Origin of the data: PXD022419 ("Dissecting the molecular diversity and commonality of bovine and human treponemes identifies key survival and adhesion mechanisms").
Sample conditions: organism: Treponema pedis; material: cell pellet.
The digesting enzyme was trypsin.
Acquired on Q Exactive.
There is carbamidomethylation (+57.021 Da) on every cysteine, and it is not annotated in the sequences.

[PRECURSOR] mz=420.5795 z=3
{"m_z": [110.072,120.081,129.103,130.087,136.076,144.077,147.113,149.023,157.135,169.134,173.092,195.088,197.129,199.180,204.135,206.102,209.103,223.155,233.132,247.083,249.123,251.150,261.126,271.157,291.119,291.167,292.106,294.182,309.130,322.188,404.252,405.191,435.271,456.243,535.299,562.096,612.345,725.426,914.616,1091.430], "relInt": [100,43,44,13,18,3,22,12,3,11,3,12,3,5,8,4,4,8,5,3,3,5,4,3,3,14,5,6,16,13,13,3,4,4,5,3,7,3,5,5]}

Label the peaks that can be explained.
110.072 is immonium H | 129.103 is y1-18 | 147.113 is y1 | 309.130 is b3 | 291.167 is y3 | 322.188 is internal-LAH | 404.252 is y4 | 130.087 is y1-17 | 195.088 is internal-GH | 204.135 is y2 | 223.155 is internal-HI-28 | 612.345 is y6 | 535.299 is b5 | 251.150 is internal-HI | 292.106 is b3-17 | 209.103 is internal-AH | 435.271 is internal-ILAH | 725.426 is y7 | 271.157 is y5(2+) | 405.191 is b4-17 | 291.119 is b3-18 | 144.077 is a2

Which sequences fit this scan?
* NGHIILAHLSGK, firm